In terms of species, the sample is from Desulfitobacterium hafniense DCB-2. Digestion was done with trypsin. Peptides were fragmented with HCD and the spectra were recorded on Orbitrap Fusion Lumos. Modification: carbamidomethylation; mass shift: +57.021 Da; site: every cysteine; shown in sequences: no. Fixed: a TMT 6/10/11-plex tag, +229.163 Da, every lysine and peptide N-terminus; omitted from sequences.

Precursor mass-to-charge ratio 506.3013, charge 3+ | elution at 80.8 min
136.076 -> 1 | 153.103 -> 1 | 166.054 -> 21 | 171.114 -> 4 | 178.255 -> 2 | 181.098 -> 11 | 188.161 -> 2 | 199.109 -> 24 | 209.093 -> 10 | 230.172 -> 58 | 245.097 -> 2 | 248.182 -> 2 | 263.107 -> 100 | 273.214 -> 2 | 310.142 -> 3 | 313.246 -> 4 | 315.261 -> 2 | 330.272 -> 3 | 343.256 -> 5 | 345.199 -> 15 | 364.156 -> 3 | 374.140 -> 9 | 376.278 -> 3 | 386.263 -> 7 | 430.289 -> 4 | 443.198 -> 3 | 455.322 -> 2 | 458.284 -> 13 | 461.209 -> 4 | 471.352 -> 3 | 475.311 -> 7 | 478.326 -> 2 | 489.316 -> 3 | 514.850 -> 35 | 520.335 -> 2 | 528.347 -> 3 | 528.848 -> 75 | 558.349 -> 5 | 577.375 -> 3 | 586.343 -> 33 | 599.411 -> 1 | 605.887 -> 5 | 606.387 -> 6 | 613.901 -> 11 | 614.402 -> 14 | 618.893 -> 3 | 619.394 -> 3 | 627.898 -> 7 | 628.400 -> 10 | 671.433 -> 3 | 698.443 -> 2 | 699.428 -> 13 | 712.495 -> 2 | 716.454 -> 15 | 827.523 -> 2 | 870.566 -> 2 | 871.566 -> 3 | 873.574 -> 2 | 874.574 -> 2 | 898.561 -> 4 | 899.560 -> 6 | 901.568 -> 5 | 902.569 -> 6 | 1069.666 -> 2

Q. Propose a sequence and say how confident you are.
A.
1. DLQLKPTPM(+15.99) (0.99)

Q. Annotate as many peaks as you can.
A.
  166.054 y1
  199.109 y2-CH4SO
  230.172 cleaved tag
  245.097 y2-H2O
  263.107 y2
  345.199 b1
  364.156 y3
  430.289 a2
  443.198 y4-H2O
  455.322 KP internal
  458.284 b2
  461.209 y4
  471.352 LK internal
  520.335 b5-NH3 2+
  528.848 b5 2+
  558.349 a3
  577.375 b6 2+
  586.343 b3
  599.411 QLK internal
  618.893 b7-H2O 2+
  619.394 b7-H2O 2+ M+1
  627.898 b7 2+
  628.400 b7 2+ M+1
  671.433 a4
  699.428 b4
  712.495 LQLK internal

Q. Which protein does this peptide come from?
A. Cell division protein (Dhaf_2994, B8FYU4), residues 597 to 605.

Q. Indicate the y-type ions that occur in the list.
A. y1, y2, y3 and y4.